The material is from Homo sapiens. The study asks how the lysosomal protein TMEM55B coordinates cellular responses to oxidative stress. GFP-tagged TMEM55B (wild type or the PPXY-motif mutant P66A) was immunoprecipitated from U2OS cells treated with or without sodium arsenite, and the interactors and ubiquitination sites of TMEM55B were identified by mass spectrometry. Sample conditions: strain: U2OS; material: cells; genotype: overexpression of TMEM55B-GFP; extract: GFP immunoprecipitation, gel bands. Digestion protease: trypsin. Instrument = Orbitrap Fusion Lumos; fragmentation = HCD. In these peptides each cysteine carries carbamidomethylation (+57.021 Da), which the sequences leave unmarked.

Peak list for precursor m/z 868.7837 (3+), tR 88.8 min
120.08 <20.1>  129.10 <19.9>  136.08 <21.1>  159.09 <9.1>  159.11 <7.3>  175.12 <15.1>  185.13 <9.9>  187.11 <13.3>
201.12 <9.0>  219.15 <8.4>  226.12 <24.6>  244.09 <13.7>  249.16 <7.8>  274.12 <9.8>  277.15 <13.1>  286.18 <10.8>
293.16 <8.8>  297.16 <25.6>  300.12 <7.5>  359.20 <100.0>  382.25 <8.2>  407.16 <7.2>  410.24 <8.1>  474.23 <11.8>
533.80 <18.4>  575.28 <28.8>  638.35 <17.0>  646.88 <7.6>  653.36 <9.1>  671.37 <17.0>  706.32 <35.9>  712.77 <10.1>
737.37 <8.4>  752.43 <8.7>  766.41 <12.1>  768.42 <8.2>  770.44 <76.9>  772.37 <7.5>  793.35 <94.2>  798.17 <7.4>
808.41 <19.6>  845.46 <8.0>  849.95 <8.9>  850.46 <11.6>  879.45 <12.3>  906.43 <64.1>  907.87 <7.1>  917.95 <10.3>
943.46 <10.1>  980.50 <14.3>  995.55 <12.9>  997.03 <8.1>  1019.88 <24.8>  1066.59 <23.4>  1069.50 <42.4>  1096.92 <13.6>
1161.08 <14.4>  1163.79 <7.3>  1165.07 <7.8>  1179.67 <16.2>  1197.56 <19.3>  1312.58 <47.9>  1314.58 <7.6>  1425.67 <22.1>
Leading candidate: TKVQDVVPQALLDQYLSMTDPSR (prob. 0.98)
Modified residues: none
Monoisotopic mass: 2603.3265 Da
Precursor error: +1.1 ppm
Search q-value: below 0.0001
Protein match: Serine/threonine-protein phosphatase 4 regulatory subunit 1 (PPP4R1, Q8TF05)
Species: Homo sapiens
Stretches of unproven order: T1-V6, P8-Q9, P21-S22
Marked peaks:
* 175.12 = y1
* 359.20 = y3
* 474.23 = y4
* 575.28 = y5
* 706.32 = y6
* 793.35 = y7
* 906.43 = y8
* 1069.50 = y9
* 1197.56 = y10
* 1312.58 = y11
* 1425.67 = y12
* 917.95 = y16^2
* 671.37 = b6
* 770.44 = b7
* 995.55 = b9
* 1066.59 = b10
* 533.80 = b10^2
* 1179.67 = b11
* 646.88 = b12^2
* 768.42 = b14^2
* 849.95 = b15^2
* 653.36 = b6-H2O
* 752.43 = b7-H2O
* 185.13 = int AL
* 201.12 = int LS
* 226.12 = int PQ
* 244.09 = int QD
* 249.16 = int YL-CO
* 277.15 = int YL
* 297.16 = int PQA
* 300.12 = int DPS
* 407.16 = int DQY
* 410.24 = int PQAL
* 638.35 = int PQALLD
* 136.08 = imm(Y)
* 850.46 = b15^2 M+1